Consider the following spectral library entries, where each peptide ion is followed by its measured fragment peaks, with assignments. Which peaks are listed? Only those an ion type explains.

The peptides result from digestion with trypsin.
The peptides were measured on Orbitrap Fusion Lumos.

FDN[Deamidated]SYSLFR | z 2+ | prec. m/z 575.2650
120.081	100	Imm-F
136.076	37	Imm-Y
175.119	24	y1
235.108	24	a2
263.103	13	b2
305.161	4	y2-NH3
322.189	7	y2
378.130	6	b3
435.275	4	y3
522.305	21	y4
685.367	16	y5
772.400	24	y6
869.415	4	y7-H2O
887.427	46	y7
1002.454	30	y8
Confidence in the match: 99%

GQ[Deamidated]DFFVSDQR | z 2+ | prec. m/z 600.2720
120.081	52	Imm-F
159.077	27	a2
175.120	19	y1
187.072	41	b2
235.109	24	internal DF-CO
245.078	5	internal Q[Deamidated]D
263.104	12	internal DF
267.151	9	internal FF-CO
284.089	8	b3-H2O
286.152	8	y2-NH3
295.146	7	internal FF
302.100	53	b3
303.179	99	y2
410.174	7	internal DFF
418.208	8	y3
421.174	9	a4
449.169	8	b4
488.210	4	y4-NH3
505.239	58	y4
587.283	4	y5-NH3
604.308	85	y5
751.376	100	y6
898.444	31	y7
1013.472	39	y8
Confidence in the match: 98%